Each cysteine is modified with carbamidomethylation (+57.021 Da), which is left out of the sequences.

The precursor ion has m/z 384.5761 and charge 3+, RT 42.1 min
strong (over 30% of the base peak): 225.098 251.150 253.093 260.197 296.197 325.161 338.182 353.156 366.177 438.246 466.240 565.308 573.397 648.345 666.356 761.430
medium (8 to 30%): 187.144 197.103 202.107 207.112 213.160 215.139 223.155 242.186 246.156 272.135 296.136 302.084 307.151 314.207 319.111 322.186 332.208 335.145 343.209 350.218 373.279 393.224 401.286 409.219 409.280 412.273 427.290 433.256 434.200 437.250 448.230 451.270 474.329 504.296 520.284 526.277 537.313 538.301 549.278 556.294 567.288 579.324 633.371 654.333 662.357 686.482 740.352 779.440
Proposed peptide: IGASHIVTILK
Estimated probability: 99%
Formula: C53H94N14O14
Precursor mass error: -0.8 ppm
Intensity explained: 44%
Bonds covered: 6 of 10
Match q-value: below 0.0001
Precursor neutral mass: 1150.706 Da
Labelled peaks: {"260.197": "y2", "373.279": "y3", "187.144": "y3 2+", "474.329": "y4", "573.397": "y5", "686.482": "y6", "412.273": "y7 2+", "466.240": "b5", "579.324": "b6", "779.440": "b8", "242.186": "y2-H2O", "448.230": "b5-H2O", "761.430": "b8-H2O", "438.246": "a5", "296.136": "internal-ASH", "296.197": "internal-IVT-H2O", "314.207": "internal-IVT", "338.182": "internal-SHI", "350.218": "internal-HIV", "353.156": "internal-GASH", "409.219": "internal-ASHI", "427.290": "internal-IVTI", "437.250": "internal-SHIV"}

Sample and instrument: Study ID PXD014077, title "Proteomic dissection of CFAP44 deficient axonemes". Source species: Leishmania mexicana MHOM/GT/2001/U1103. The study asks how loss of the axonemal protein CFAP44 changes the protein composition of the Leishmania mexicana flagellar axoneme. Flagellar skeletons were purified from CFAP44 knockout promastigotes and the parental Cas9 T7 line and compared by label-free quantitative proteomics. Conditions of this sample: strain: MHOM/GT/2001/U1103 Cas9 T7; material: flagellar skeletons (axonemes) of promastigotes; genotype: parental (Cas9 T7); extract: detergent- and salt-insoluble flagellar skeleton fraction. The proteins had been digested by trypsin. MS instrument: Q Exactive | fragmentation: HCD.